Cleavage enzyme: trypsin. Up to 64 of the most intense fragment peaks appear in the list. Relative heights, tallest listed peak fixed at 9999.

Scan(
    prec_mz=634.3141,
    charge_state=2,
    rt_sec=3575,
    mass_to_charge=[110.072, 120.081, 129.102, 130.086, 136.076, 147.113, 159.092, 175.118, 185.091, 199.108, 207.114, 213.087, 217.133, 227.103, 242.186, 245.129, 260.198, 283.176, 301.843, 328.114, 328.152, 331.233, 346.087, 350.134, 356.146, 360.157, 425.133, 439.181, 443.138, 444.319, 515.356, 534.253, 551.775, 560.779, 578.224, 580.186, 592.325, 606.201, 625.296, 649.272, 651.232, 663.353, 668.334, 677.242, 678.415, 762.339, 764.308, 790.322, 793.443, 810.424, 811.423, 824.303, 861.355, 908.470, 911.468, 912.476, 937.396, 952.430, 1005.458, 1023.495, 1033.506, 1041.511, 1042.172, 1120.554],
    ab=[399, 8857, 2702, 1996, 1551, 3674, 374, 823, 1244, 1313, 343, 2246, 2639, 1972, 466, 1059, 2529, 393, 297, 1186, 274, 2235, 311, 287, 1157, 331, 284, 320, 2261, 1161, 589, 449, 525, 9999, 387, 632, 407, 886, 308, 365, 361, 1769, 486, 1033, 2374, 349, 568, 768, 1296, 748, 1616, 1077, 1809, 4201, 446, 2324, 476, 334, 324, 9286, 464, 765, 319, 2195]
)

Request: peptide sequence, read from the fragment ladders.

The precursor sits at m/z 634.3141 with charge 2+, so the neutral mass is 1266.614 Da.

With water plus a proton (19.018) as the starting point, the y ladder from the C-terminus reads:
y1 147.113: +128.095 = K
y2 260.198: +113.085 = L/I
y3 331.233: +71.035 = A
y4 444.319: +113.086 = L/I
y5 515.356: +71.037 = A
y6 678.415: +163.059 = Y
y7 793.443: +115.028 = D
y8 908.470: +115.027 = D
y9 1023.495: +115.025 = D
y10 1120.554: +97.059 = P
From the last y ion to the whole peptide (MH+): 147.07 = F

b series, reading in from the N-terminus, initial value a proton (1.007):
b2 245.129: +244.122 = a mass that would fit F + P, or L/I + M
b3 360.157: +115.028 = D
b(n) 824.303: +464.146 = a stretch that the mass alone does not identify
b(n) 937.396: +113.093 = L/I
Gap from the last b ion to MH+ - H2O: 312.21 = a mass that would fit R + R

FPDDDYALALK, calculated mass 1266.613 Da, is the peptide that was matched. These steps cannot tell L from I.

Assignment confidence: very strong
Identified fragments: y10(2+) = 560.779 | y9 = 1023.495 | F immonium = 120.081 | y8 = 908.470 | y1 = 147.113 | y1-H2O = 129.102 | a2 = 217.133 | y2 = 260.198 | y6 = 678.415 | internal PDDD = 443.138 | internal PD = 213.087 | y3 = 331.233 | y10 = 1120.554 | y1-NH3 = 130.086 | Y immonium = 136.076 | y7 = 793.443 | internal PD-CO = 185.091 | internal PDD = 328.114 | y4 = 444.319 | b7 = 824.303 | b2 = 245.129 | internal PDDDYA = 677.242 | internal PDDDY = 606.201 | y5 = 515.356 | y10-H2O(2+) = 551.775 | b8 = 937.396 | y2-H2O = 242.186 | b3 = 360.157 | internal DDD = 346.087 | internal DYA = 350.134